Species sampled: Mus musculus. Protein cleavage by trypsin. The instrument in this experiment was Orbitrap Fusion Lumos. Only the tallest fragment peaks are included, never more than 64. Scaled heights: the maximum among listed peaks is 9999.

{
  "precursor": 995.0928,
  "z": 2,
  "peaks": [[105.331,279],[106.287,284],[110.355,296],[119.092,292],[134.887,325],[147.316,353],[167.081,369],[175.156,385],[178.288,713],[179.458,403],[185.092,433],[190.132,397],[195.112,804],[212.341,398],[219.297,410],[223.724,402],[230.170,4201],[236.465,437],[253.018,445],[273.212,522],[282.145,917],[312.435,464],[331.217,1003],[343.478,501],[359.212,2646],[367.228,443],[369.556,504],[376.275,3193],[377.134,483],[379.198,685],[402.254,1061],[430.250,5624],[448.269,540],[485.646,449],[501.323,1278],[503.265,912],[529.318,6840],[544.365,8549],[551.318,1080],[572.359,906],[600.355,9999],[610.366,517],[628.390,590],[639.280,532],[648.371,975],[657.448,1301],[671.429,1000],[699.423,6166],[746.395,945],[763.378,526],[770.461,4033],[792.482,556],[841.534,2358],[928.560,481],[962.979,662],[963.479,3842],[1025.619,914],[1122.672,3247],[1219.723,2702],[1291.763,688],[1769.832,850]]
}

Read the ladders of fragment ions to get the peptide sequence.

The neutral mass is 1988.171 Da for the 2+ precursor at m/z 995.0928.

The y series goes from the C-terminus, and its starting value is water plus a proton (19.018):
y1 376.275: +357.257 = K(+229.16)
y3 544.365: +168.090 = possibly A + P
y4 657.448: +113.083 = L/I
y6 841.534: +184.086 = possibly P + S
y7 928.560: +87.026 = S
y8 1025.619: +97.059 = P
y9 1122.672: +97.053 = P
y10 1219.723: +97.051 = P
Going from the last y ion to the whole peptide (MH+): 769.46 = an open gap

Reading from the N-terminal end, the b series starts at a proton (1.007):
b1 359.212: +358.205 = E with the terminal +229.16
b2 430.250: +71.038 = A
b3 529.318: +99.068 = V
b4 600.355: +71.037 = A
b5 699.423: +99.068 = V
b6 770.461: +71.038 = A

The steps fix [TMT6plex]-EAVAVAPPPS[gap 184.086]L[gap 168.090]K[TMT6plex], where a mass stands for residues that they leave open. I and L are not distinguished.

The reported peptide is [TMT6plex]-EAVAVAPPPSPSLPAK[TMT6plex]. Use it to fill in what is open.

184.086: PS, 184.085 by calculation
168.090: PA, 168.090 by calculation
Total: 1988.171 Da calculated, 1988.171 Da from the precursor.

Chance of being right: 0.99
Assignments: y1 376.28; y3 544.37; y4 657.45; y6 841.53; y7 928.56; y8 1025.62; y9 1122.67; y10 1219.72; y10^2+ 610.37; b1 359.21; b2 430.25; b3 529.32; b4 600.36; b5 699.42; b6 770.46; a1 331.22; a2 402.25; a3 501.32; a4 572.36; a5 671.43; internal-PS-H2O 167.08; internal-PS 185.09; internal-PP 195.11; internal-PPS 282.15; internal-PPPS 379.20; intact tag 230.17